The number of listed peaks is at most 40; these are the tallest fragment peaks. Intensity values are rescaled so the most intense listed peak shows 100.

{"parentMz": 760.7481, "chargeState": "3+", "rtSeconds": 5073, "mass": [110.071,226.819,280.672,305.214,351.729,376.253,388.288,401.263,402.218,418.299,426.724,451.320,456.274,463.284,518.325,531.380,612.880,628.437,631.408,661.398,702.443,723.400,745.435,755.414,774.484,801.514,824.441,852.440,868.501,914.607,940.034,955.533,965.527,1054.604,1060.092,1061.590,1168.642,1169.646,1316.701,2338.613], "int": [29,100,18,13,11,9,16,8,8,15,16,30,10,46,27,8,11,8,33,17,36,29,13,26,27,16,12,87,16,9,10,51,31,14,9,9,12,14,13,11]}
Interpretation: [TMTpro]-GTPYEIFNVSLTQTLHR
Certainty: near certain, 99%
Other contenders: none found
Chemical formula: C97[13C]7H163N25[15N]2O30
Calculated mass: 2279.2235 Da
Backbone bonds with an ion: 9 of 16
Measured neutral mass: 2279.222 Da
Order not shown by the fragments: G1-T2, P3-Y4, T12-R17
What each peak is: 852.440 b5, 955.533 y8, 463.284 b2, 965.527 b6, 110.071 imm H, 723.400 b4, 755.414 y6, 868.501 y7, 1169.646 y10 iso1, 1054.604 y9, 305.214 whole tag, 1168.642 y10

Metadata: Peptides were generated by digestion with trypsin. MS/MS acquired on Orbitrap Fusion Lumos.